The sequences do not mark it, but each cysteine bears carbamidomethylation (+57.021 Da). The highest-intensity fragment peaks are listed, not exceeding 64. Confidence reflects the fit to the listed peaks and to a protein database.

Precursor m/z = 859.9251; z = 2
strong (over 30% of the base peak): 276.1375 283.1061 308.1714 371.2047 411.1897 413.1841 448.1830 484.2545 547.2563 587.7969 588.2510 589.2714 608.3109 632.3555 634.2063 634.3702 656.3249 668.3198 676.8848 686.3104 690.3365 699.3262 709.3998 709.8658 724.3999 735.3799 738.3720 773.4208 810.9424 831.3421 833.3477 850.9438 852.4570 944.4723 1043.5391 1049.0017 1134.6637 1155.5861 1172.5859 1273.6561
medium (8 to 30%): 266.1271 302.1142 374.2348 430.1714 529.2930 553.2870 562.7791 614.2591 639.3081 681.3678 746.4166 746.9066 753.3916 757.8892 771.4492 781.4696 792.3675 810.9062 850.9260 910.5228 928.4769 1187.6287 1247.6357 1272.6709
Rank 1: NDAFVEVYLDKDYK (prob. 0.99)
Modifications: none
Elemental formula: C79H115N17O26
Error: +9.1 ppm
Intensity explained: 20%
Backbone bonds with an ion: 6 of 13
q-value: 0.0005
Observed mass: 1717.836 Da
Order taken from the database: N1-A3, Y8-L9, D10-K14
Fragment annotation:
m/z 283.1061: b3-H2O
m/z 430.1714: b4-H2O
m/z 448.1830: b4
m/z 547.2563: b5
m/z 639.3081: b11-NH3^2+
m/z 668.3198: y5
m/z 709.8658: y11^2+
m/z 944.4723: y7
m/z 1043.5391: y8
m/z 1172.5859: y9

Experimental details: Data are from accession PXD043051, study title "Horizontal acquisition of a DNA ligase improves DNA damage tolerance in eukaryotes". Biological source: Adineta vaga. Conditions of this sample: material: whole animal soluble protein extract. The digest was prepared with trypsin. Instrument = timsTOF Pro.